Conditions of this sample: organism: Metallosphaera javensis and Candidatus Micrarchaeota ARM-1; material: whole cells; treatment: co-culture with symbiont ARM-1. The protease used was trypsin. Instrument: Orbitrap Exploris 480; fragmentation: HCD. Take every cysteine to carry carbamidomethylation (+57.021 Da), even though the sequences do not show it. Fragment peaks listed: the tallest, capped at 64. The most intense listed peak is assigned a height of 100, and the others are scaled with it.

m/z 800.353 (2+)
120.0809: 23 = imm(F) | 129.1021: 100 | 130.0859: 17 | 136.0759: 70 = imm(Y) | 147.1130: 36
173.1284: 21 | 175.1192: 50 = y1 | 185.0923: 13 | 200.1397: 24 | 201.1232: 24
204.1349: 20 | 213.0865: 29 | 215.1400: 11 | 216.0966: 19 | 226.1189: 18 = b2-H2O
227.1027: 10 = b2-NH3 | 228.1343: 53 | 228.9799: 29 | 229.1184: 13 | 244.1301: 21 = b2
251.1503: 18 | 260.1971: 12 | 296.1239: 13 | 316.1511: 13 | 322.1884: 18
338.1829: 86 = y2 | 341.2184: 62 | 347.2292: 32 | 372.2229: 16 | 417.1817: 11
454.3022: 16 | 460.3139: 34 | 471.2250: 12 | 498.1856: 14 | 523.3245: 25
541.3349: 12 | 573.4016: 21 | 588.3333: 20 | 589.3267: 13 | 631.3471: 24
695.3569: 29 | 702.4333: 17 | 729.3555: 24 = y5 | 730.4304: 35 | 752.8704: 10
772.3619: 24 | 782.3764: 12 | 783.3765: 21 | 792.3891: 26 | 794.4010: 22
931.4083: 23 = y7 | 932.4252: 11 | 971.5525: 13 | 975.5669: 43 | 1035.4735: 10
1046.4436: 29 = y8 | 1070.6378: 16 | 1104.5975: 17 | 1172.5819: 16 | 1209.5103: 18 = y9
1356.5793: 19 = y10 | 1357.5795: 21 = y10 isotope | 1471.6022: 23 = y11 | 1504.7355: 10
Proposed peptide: KDFYDSDYIDYR (confidence 99%)
PTMs: none | Calculated mass: 1598.6889 Da | Intensity explained: 28% | Observed mass: 1598.691 Da | Residues whose order the peaks leave open: S6-D7, Y8-D10